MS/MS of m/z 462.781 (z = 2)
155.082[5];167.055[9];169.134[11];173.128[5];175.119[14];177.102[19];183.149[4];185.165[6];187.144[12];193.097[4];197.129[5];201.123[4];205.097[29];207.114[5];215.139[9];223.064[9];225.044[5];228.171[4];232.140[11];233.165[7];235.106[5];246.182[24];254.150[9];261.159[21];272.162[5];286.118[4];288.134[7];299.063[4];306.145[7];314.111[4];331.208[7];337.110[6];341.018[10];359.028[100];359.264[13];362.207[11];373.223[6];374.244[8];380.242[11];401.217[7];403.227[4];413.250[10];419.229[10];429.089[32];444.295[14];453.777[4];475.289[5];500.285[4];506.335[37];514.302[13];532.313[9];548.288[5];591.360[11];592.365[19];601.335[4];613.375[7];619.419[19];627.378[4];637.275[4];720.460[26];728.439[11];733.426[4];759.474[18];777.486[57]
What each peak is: {"a2": 177.10, "b2": 205.10, "y2-H2O": 228.17, "y2": 246.18, "GTI-H2O internal": 254.15, "GTI internal": 272.16, "b3-H2O": 288.13, "b3": 306.15, "y3": 359.26, "TIF internal": 362.21, "IFL internal": 374.24, "y7-H2O²⁺": 380.24, "b4-H2O": 401.22, "b4": 419.23, "parent-H2O²⁺": 453.78, "TIFL internal": 475.29, "y4": 506.34, "b5-H2O": 548.29, "y5": 619.42, "y6": 720.46, "y7-H2O": 759.47, "y7": 777.49}
Shortlist:
1. FGTIFLVK | high, 99%
Modified residues: none
Formula: C47H73N9O10
Monoisotopic mass: 923.5480 Da
Intensity explained: 43%
Protein's organism: Aquifex aeolicus
Measured neutral mass: 923.547 Da

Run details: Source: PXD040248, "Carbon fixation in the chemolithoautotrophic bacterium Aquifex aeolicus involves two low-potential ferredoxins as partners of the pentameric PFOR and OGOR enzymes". Organism(s): Aquifex aeolicus. Experimental condition: strain: VF5; material: cells; medium: SME mineral medium with thiosulfate under H2/CO2; time: late exponential phase; extract: total protein extract (5% SDS), S-Trap digestion. Protein digestion was performed with trypsin. Acquisition: HCD on Q Exactive.